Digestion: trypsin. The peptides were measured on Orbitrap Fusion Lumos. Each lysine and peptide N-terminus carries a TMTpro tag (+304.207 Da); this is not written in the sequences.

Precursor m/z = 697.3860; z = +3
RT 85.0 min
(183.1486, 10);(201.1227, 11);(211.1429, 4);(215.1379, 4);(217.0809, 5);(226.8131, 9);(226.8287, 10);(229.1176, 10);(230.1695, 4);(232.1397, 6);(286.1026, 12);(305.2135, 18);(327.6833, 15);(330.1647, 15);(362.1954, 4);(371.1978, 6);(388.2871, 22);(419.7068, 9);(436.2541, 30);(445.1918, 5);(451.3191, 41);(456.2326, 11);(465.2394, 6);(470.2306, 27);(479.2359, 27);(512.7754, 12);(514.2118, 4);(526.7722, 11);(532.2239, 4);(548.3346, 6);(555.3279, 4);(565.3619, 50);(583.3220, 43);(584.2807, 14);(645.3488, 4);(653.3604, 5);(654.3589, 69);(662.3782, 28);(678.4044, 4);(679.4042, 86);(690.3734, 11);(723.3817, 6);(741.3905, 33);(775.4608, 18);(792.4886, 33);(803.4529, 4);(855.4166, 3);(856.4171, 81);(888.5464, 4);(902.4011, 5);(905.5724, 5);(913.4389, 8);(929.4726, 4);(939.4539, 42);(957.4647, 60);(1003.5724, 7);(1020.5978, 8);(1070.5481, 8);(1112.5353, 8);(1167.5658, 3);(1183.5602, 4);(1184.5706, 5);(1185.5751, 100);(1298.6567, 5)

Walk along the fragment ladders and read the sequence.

The precursor ion at m/z 697.3860 carries charge 3+, so its neutral mass is 2089.136 Da.

Reading the y ions from the C-terminus, with water plus a proton (19.018) as the start:
y1 451.3191: +432.3013 = K(+304.21)
y2 565.3619: +114.0428 = N
y3 679.4042: +114.0423 = N
y4 792.4886: +113.0844 = L/I
y5 905.5724: +113.0838 = L/I
y6 1020.5978: +115.0254 = D
The gap from the last y ion to the whole peptide (MH+) is 1069.55, which corresponds to an unread stretch

The b ions, taken from the N-terminus, build up from a proton (1.007):
b1 436.2541: +435.2468 = M with the terminal +304.21
b2 583.3220: +147.0679 = F
b3 654.3589: +71.0369 = A
b4 741.3905: +87.0316 = S
b5 856.4171: +115.0266 = D
b6 957.4647: +101.0476 = T
b7 1070.5481: +113.0834 = L/I
b8 1185.5751: +115.0270 = D
b9 1298.6567: +113.0816 = L/I

It matches MFASDTIDILNNK, which is 2089.137 Da by calculation. Caveat: nothing in these steps tells L from I.

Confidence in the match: secure
Fragment ions: 451.3191 y1 | 565.3619 y2 | 679.4042 y3 | 792.4886 y4 | 905.5724 y5 | 1020.5978 y6 | 436.2541 b1 | 583.3220 b2 | 654.3589 b3 | 741.3905 b4 | 856.4171 b5 | 957.4647 b6 | 1070.5481 b7 | 1185.5751 b8 | 1298.6567 b9 | 548.3346 y2-NH3 | 662.3782 y3-NH3 | 775.4608 y4-NH3 | 888.5464 y5-NH3 | 1003.5724 y6-NH3 | 723.3817 b4-H2O | 939.4539 b6-H2O | 1167.5658 b8-H2O | 555.3279 a2 | 929.4726 a6 | 201.1227 int. ID-CO | 215.1379 int. TI | 217.0809 int. DT | 229.1176 int. ID | 330.1647 int. DTI | 445.1918 int. DTID | 305.2135 tag ion